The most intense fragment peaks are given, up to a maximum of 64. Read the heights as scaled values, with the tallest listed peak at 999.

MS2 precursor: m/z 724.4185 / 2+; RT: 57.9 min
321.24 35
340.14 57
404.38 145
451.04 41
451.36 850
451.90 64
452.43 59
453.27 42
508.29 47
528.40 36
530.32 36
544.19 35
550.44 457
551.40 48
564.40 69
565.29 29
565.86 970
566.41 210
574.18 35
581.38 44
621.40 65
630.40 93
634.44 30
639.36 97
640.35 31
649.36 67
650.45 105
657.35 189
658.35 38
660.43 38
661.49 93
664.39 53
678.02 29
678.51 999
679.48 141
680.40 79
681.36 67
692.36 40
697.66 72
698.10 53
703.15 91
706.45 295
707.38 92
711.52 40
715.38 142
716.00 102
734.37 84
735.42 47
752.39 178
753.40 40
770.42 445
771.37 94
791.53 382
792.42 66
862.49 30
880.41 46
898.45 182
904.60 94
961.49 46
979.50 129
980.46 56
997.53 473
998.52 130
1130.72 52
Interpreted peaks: 451.36: y1 | 544.19: b5 | 550.44: y2 | 551.40: y2 13C | 565.86: y7++ | 630.40: y8++ | 639.36: b6-H2O | 640.35: b6-H2O 13C | 657.35: b6 | 658.35: b6 13C | 660.43: y3-H2O | 661.49: y3-NH3 | 678.51: y3 | 679.48: y3 13C | 715.38: prec-H2O++ | 752.39: b7-H2O | 753.40: b7-H2O 13C | 770.42: b7 | 771.37: b7 13C | 791.53: y4 | 792.42: y4 13C | 880.41: b8-H2O | 898.45: b8 | 904.60: y5 | 979.50: b9-H2O | 997.53: b9 | 998.52: b9 13C | 1130.72: y7
Leading candidate: STEPELIQVK[TMTpro] [0.99]
PTMs: a TMTpro tag on K10
Explained intensity: 72%
Cleavages seen: 7 of 9
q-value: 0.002
Species: Homo sapiens
Observed mass: 1446.822 Da

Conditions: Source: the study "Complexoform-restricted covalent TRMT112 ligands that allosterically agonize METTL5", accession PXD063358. In terms of species, the sample is from Homo sapiens. Experimental condition: strain: Ramos; material: cells; extract: streptavidin enrichment of probe-labelled proteins (protein-directed ABPP); method: TMT multiplex, MS3, Orbitrap; multiplexed conditions: DMSO or competitors FWG-1A, FWG-1B, FWG-2A, FWG-2B (50 µM, 3 h) followed by alkyne probes FWG-3A, FWG-3B, FWG-4A, FWG-4B (10 µM, 1 h); fraction: 04. For digestion, trypsin was used. Frag. method: CID. MS2 resolution: low (0.5 m/z tolerance).